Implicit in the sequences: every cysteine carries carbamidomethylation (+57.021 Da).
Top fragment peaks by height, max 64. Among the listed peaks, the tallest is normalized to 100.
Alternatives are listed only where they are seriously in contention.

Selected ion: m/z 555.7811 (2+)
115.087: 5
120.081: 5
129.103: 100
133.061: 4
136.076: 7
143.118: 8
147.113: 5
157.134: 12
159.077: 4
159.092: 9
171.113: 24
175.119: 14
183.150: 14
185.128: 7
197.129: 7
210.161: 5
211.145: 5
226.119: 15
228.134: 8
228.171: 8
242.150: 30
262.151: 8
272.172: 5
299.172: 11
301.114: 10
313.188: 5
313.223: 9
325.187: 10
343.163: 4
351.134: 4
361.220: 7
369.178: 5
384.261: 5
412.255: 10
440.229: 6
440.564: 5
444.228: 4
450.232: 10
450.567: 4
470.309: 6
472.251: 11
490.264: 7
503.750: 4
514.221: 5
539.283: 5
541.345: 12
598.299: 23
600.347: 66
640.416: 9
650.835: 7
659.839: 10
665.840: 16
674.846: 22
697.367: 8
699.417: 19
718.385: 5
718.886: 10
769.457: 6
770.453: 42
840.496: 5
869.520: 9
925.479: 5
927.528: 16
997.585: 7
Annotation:
  136.08 imm. Y
  175.12 y1
  301.11 b3
  598.30 y4
  697.37 y5
  925.48 y7
Possible peptides: {"ANDLVPYYR": 0.90}
Mods: none
Formula: C51H75N13O15
Mass error: -2.6 ppm
Intensity explained: 9%
Protein: Probable membrane protein (Rv2799, I6XFB7)
Neutral mass: 1109.548 Da

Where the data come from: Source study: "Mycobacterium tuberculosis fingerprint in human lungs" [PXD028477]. The study covers Homo sapiens and Mycobacterium tuberculosis H37Rv. Sample details: material: exhaled breath condensate; extract: total protein, trypsin digest. Protein cleavage by trypsin. The mass spectrometer was Q Exactive HF-X.